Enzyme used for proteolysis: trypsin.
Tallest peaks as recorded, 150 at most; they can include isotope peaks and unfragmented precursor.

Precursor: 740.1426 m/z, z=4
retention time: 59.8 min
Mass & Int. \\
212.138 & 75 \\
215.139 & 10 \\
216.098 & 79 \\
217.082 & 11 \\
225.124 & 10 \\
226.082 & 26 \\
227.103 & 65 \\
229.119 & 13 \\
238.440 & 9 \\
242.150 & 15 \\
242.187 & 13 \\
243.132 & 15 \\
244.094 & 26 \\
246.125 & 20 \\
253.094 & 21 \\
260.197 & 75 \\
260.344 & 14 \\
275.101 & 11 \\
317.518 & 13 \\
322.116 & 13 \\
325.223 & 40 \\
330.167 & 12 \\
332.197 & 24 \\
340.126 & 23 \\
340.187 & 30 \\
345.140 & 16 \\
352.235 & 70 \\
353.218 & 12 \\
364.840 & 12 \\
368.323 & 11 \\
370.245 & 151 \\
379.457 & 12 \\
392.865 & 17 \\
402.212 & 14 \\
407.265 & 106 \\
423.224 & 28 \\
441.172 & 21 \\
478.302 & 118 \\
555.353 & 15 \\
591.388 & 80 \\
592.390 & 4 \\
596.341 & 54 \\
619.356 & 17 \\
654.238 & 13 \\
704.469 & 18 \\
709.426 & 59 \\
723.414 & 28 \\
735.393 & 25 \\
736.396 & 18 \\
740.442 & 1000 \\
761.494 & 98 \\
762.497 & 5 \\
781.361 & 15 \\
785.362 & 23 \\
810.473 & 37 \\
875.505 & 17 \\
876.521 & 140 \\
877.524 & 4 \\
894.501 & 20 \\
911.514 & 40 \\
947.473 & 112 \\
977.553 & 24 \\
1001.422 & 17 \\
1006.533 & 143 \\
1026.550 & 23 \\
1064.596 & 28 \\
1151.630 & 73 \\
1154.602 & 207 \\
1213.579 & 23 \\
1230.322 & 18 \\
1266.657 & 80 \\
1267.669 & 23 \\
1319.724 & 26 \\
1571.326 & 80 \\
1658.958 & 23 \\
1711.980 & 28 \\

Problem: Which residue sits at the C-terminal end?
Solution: It is lysine (K).

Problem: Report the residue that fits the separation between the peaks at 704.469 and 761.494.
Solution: The interval measures 57.025 and matches glycine (G), residue mass 57.021.

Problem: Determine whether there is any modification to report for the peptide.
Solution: Yes, it is modified: deamidation on N20.

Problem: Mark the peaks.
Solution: 260.20 (y2); 407.27 (y3); 478.30 (y4); 591.39 (y5); 704.47 (y6); 761.49 (y7); 876.52 (y8); 1064.60 (y10); 1151.63 (y11); 1266.66 (y12); 242.19 (b2); 370.25 (b3); 596.34 (b5); 709.43 (b6); 810.47 (b7); 911.51 (b8); 1154.60 (b10); 947.47 (b17++); 352.24 (b3-H2O); 353.22 (b3-NH3); 894.50 (b8-NH3); 215.14 (internal LT); 216.10 (internal TN); 217.08 (internal TN[Deamidated]); 225.12 (internal EL-H2O); 226.08 (internal NE-H2O); 227.10 (internal PE); 229.12 (internal EV); 242.15 (internal IQ); 243.13 (internal EL); 244.09 (internal NE); 253.09 (internal HD); 322.12 (internal SHD-H2O); 332.20 (internal IAF); 340.13 (internal SHD); 340.19 (internal PEL); 345.14 (internal TNE); 441.17 (internal TSHD); 592.39 (y5 M+1); 762.50 (y7 M+1); 877.52 (y8 M+1); 1267.67 (y12 M+1)

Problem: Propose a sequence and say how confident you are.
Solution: KIQPELTTNEVITSHDSSTN[Deamidated]GLIAFIK - very high, 99%

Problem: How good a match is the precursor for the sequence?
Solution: The theoretical value, m/z 740.1421, yields a relative error of +0.7 ppm.

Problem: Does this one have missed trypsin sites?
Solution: 1 altogether: after K1.

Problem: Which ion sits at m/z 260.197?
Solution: The peak at m/z 260.197 belongs to y2, i.e. the last 2 residues (IK), charge 1+.